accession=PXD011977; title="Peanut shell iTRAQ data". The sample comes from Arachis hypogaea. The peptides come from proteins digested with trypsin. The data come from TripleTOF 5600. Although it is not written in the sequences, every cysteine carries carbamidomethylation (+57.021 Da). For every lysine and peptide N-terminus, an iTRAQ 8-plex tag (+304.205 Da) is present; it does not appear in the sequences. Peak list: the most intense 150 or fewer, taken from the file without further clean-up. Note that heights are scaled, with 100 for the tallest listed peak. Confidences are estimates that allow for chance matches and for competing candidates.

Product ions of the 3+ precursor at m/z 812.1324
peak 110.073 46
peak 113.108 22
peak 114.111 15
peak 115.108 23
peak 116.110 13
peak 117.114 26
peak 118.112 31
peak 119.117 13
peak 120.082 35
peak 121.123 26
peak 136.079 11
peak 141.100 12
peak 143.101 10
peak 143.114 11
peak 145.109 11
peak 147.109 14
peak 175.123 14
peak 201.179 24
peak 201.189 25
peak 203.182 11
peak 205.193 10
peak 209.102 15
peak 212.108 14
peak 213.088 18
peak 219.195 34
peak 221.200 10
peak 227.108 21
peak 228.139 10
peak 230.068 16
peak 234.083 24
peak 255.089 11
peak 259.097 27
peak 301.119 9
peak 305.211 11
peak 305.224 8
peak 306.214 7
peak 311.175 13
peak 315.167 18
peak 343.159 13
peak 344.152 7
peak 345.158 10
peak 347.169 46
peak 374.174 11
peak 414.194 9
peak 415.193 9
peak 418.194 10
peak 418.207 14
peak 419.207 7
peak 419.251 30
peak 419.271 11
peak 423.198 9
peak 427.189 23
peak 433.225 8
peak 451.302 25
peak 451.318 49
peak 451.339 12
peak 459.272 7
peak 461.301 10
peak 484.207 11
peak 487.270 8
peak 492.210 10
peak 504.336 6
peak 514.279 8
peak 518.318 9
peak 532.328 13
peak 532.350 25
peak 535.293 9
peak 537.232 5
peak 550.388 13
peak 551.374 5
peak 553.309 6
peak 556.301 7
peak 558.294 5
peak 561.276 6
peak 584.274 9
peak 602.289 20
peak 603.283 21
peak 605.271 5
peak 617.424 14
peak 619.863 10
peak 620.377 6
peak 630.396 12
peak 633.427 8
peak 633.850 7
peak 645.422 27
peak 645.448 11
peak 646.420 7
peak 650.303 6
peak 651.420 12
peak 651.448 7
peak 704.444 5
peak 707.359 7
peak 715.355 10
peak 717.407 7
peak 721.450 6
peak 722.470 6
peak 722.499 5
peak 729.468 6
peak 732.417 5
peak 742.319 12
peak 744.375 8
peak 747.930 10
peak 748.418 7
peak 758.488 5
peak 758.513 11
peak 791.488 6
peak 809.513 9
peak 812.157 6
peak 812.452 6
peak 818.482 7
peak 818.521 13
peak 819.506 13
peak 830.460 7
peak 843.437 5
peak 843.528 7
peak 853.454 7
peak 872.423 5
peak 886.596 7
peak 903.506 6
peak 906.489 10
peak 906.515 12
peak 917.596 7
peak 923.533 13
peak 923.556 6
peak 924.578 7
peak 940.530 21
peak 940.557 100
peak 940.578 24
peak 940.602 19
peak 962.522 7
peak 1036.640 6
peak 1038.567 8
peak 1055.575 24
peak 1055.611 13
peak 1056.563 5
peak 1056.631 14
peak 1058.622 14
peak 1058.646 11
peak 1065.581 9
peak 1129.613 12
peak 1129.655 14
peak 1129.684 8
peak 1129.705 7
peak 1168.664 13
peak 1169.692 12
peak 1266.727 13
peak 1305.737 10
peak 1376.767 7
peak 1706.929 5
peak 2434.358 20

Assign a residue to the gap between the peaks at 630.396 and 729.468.
Between the peaks lies a gap of 99.072, matching valine (V), for which the residue mass is 99.068.

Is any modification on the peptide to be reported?
No, none.

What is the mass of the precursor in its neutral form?
That works out to 2433.375 Da: (m/z − 1.00728) × 3.

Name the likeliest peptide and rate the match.
#1 NLILQGDAHIDPNVLQLTR - 0.99

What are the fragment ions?
* 175.12 = y1
* 630.40 = y5
* 729.47 = y6
* 940.56 = y8
* 1055.58 = y9
* 1168.66 = y10
* 1305.74 = y11
* 1376.77 = y12
* 419.25 = b1
* 532.35 = b2
* 645.42 = b3
* 758.51 = b4
* 1058.62 = b7
* 1129.66 = b8
* 1266.73 = b9
* 633.85 = b9^2+
* 747.93 = b11^2+
* 853.45 = b13^2+
* 923.53 = y8-17
* 1038.57 = y9-17
* 504.34 = a2
* 617.42 = a3
* 110.07 = immonium H
* 305.21 = intact tag
* 113.11 = tag reporter
* 114.11 = tag reporter
* 115.11 = tag reporter
* 116.11 = tag reporter
* 117.11 = tag reporter
* 118.11 = tag reporter
* 119.12 = tag reporter
* 646.42 = b3 isotope

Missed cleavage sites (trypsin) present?
None were missed.

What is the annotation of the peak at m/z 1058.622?
That peak, m/z 1058.622, is b7: the first 7 residues (NLILQGD), charge 1+.

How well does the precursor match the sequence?
Computed m/z 812.1288, giving +4.4 ppm error.

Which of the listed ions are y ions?
y1, y5, y6, y8, y9, y10, y11 and y12.